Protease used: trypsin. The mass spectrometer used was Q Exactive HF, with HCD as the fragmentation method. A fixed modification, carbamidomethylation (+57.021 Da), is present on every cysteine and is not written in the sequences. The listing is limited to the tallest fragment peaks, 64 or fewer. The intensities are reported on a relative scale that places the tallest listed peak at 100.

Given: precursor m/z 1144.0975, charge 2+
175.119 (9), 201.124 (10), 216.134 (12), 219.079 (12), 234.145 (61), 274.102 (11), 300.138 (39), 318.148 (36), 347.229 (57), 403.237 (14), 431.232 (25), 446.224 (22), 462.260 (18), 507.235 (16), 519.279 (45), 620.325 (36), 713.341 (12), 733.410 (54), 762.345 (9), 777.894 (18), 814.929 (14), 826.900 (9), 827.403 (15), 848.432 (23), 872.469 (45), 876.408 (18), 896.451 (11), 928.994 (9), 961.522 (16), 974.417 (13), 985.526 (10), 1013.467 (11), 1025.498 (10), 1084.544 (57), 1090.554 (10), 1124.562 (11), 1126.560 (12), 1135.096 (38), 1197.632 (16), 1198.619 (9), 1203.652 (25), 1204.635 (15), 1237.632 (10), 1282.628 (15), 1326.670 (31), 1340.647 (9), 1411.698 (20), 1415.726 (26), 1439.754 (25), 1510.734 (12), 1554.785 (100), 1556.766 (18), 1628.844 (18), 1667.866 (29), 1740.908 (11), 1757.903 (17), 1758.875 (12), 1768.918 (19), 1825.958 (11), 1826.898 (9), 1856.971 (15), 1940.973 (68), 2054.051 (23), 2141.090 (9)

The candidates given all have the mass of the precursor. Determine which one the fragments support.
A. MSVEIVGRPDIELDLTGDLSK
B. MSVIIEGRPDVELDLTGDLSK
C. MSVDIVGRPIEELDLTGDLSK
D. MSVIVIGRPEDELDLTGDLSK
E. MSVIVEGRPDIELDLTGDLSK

MSVIVEGRPDIELDLTGDLSK, option E. Matched b and y ions per candidate: 29 for A, 26 for B, 23 for C, 27 for D and 33 for E.

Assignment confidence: 0.99
Ion assignments:
mz,ion
234.145,y2
347.229,y3
462.260,y4
519.279,y5
620.325,y6
733.410,y7
848.432,y8
961.522,y9
1090.554,y10
1203.652,y11
1415.726,y13
1628.844,y15
814.929,y15++
1757.903,y16
1856.971,y17
928.994,y17++
985.526,y18++
219.079,b2
318.148,b3
431.232,b4
872.469,b8
1084.544,b10
1197.632,b11
1326.670,b12
1439.754,b13
1554.785,b14
777.894,b14++
1667.866,b15
1768.918,b16
1825.958,b17
1940.973,b18
2054.051,b19
2141.090,b20
216.134,y2-H2O
300.138,b3-H2O
403.237,a4
1135.096,precursor-H2O++
201.124,int. LS
274.102,int. TGD